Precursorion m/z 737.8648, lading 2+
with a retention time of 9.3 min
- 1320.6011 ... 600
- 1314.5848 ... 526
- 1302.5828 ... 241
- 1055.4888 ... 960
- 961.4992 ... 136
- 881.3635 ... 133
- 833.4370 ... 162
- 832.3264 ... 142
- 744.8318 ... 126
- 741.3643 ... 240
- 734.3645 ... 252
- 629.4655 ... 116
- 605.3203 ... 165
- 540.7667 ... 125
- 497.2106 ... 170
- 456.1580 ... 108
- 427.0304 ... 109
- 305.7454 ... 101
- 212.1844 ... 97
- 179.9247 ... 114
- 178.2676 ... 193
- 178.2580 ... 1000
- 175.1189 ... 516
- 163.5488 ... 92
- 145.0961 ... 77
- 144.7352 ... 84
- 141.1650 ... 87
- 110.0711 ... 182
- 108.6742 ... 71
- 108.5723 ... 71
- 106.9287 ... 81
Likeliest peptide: [TMTpro]-DGQEVQHSDR
Reliability: high
Lower-ranked matches: none found
Modified residues: a TMTpro tag on the N-terminus; Matched intensity: 39%; Backbone bonds with an ion: 6 of 9; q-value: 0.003; Source protein: Titin (Ttn, A2ASS6); Protein positions: 2397-2406; Measured neutral mass: 1473.715 Da; Order taken from the database: G2-Q3, H7-D9
Identified fragments: 110.07 imm. H | 175.12 y_1 | 497.21 y_4-NH3 | 605.32 b_3 | 734.36 b_4 | 741.36 y_6 | 833.44 b_5 | 961.50 b_6 | 1055.49 y_9

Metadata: Taxonomy: Mus musculus. Recorded for this sample: material: heart. Digestion protease: trypsin. Instrument = Orbitrap Fusion Lumos; fragmentation = HCD.